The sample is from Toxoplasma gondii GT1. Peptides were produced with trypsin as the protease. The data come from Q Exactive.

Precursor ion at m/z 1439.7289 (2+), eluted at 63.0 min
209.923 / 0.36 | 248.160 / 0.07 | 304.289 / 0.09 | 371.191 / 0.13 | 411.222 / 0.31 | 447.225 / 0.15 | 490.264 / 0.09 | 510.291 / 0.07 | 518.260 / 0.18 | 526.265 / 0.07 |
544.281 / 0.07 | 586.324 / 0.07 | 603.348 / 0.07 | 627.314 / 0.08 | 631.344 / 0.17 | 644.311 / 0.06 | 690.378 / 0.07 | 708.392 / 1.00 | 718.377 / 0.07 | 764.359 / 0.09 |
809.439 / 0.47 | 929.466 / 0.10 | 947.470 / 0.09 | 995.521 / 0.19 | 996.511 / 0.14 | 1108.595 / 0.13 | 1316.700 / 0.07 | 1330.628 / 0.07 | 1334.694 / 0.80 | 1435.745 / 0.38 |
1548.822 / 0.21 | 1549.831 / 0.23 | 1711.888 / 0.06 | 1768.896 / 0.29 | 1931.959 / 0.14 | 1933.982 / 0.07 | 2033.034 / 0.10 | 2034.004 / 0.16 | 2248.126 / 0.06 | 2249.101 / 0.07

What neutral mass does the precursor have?
2877.443 Da = 2 × (m/z − 1.00728).

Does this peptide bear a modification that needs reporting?
No, nothing to report.

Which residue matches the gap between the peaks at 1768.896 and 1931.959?
The spacing of 163.063 matches tyrosine (Y), whose residue mass is 163.063.

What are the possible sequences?
ALFDALSQTYGYLTPELWTPTVYTK
Chance of being right: 99%

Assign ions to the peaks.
{"y2": 248.160, "y3": 411.222, "y4": 510.291, "y6": 708.392, "y7": 809.439, "y8": 995.521, "y9": 1108.595, "y11": 1334.694, "y12": 1435.745, "y13": 1548.822, "y14": 1711.888, "y15": 1768.896, "y16": 1931.959, "y17": 2033.034, "y19": 2248.126, "b4": 447.225, "b5": 518.260, "b6": 631.344, "b7": 718.377, "b9": 947.470, "b12": 1330.628, "y6-18": 690.378, "y11-18": 1316.700, "b9-18": 929.466, "a5": 490.264, "a6": 603.348, "internal PELW": 526.265, "internal PELWT": 627.314, "y13 13C": 1549.831}